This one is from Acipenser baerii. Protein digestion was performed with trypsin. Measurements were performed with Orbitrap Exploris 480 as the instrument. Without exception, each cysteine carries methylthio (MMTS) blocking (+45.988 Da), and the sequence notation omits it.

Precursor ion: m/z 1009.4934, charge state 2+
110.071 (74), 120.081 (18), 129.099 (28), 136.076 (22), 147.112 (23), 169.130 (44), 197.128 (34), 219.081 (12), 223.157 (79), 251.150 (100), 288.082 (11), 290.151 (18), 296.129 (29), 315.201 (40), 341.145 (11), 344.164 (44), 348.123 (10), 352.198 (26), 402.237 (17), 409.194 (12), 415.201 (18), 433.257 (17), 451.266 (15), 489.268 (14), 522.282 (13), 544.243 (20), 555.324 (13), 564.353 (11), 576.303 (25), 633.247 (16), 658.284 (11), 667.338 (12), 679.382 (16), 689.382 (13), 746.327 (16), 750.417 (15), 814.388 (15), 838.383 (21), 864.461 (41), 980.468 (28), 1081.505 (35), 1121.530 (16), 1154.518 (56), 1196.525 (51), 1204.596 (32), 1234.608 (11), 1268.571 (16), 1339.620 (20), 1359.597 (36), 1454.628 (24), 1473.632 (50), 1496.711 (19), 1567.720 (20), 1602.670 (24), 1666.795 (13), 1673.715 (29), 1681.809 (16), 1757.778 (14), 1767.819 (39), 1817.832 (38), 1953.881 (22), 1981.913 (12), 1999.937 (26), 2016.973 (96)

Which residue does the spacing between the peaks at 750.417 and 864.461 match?
Here the gap is 114.044, a match for asparagine (N) with its residue mass of 114.043.

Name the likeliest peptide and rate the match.
#1 HLTVLDANPNEYELLCK: 99%

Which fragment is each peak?
imm. H 110.071
imm. Y 136.076
y1 147.112
a2 223.157
b2 251.150
PNE internal 341.145
b3 352.198
y3 409.194
b4-H2O 433.257
b4 451.266
y4 522.282
b5 564.353
b6 679.382
b7 750.417
y6 814.388
b8 864.461
y9 1154.518
b11 1204.596
y10 1268.571
y11 1339.620
y12 1454.628
b13 1496.711
y13 1567.720
y14 1666.795
y15 1767.819

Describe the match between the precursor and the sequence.
That is an error of +3.6 ppm, since the calculated m/z is 1009.4897.

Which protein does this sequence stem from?
Transferrin-like domain-containing protein (EOD39_6957, A0A444U8B4, Acipenser ruthenus), residues 223 to 239 (not unique: other genes encoding it, 3).